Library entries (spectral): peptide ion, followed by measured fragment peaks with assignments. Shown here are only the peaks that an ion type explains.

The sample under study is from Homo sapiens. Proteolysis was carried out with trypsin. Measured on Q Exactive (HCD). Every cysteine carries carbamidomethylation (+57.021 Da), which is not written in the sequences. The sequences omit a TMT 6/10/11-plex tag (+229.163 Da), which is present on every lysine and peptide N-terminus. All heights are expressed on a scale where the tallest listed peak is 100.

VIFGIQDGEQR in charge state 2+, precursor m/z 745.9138
101.07 10 imm(Q)
102.06 5 imm(E)
112.09 6 imm(R-NH3)
120.08 5 imm(F)
158.09 7 y1-NH3
159.08 3 internal-GE-CO
175.12 33 y1
187.07 4 internal-GE
230.17 100 whole tag
244.09 4 internal-QD
286.15 13 y2-NH3
301.24 47 a1
303.18 46 y2
318.18 4 internal-IFG
329.24 70 b1
414.33 8 a2
430.16 3 internal-QDGE
442.32 37 b2
472.22 5 y4-NH3
489.24 94 y4
561.40 4 a3
587.24 3 y5-NH3
589.39 18 b3
604.27 6 y5
646.41 36 b4
715.30 3 y6-NH3
731.51 7 a5
732.33 5 y6
759.50 17 b5
845.41 3 y7
887.56 8 b6
902.44 18 y8
1002.58 20 b7
1032.48 3 y9-NH3
1049.50 29 y9
1059.60 5 b8
1160.65 3 a9
1162.59 36 y10
1188.65 7 b9
Conf.: confident, 99%

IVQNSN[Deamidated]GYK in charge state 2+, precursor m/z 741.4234
230.17 100 whole tag
315.26 28 a1
343.26 43 b1
376.28 19 y1
414.33 3 a2
442.32 23 b2
539.34 4 y2
570.38 7 b3
596.36 72 y3
684.43 6 b4
711.39 5 y4
732.90 7 precursor-NH3²⁺
733.41 7 precursor-NH3²⁺ 13C
798.42 6 y5
886.48 22 b6
912.46 5 y6
1023.50 5 y7-NH3
1040.51 7 y7
1139.58 15 y8
Conf.: confident, 99%

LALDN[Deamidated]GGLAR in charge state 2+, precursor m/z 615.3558
112.09 7 imm(R-NH3)
158.09 14 y1-NH3
175.12 56 y1
228.14 4 internal-GGL
229.13 11 y2-NH3
230.17 100 whole tag
246.15 3 y2
315.26 17 a1
343.25 29 b1
414.29 23 b2
473.28 94 y5
527.37 10 b3
571.28 9 y6-NH3
588.31 40 y6
642.40 34 b4
703.33 4 y7
757.43 25 b5
816.41 4 y8
871.47 24 b7
887.45 11 y9
984.55 3 b8
Conf.: confident, 99%

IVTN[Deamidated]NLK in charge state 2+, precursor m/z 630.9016
230.17 100 whole tag
315.26 28 a1
343.25 47 b1
376.28 23 y1
442.32 18 b2
489.36 13 y2
543.37 9 b3
603.40 53 y3
658.40 38 b4
718.43 19 y4
772.44 9 b5
819.48 17 y5
918.55 18 y6
Conf.: confident, 99%

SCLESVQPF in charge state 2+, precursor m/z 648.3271
101.07 10 imm(Q)
102.06 10 imm(E)
120.08 17 imm(F)
159.11 9 internal-SV-CO
166.09 13 y1
187.11 4 internal-SV
230.17 40 whole tag
263.14 100 y2
317.20 7 b1
373.19 9 y3-H2O
449.24 6 a2
477.23 34 b2
559.29 9 y5-H2O
562.32 12 a3
590.32 29 b3
691.36 13 a4
719.36 52 b4
778.39 15 a5
788.38 41 b5-H2O
806.39 77 b5
877.46 18 a6
887.45 11 b6-H2O
905.46 21 b6
1005.52 6 a7
1033.52 19 b7
Conf.: confident, 99%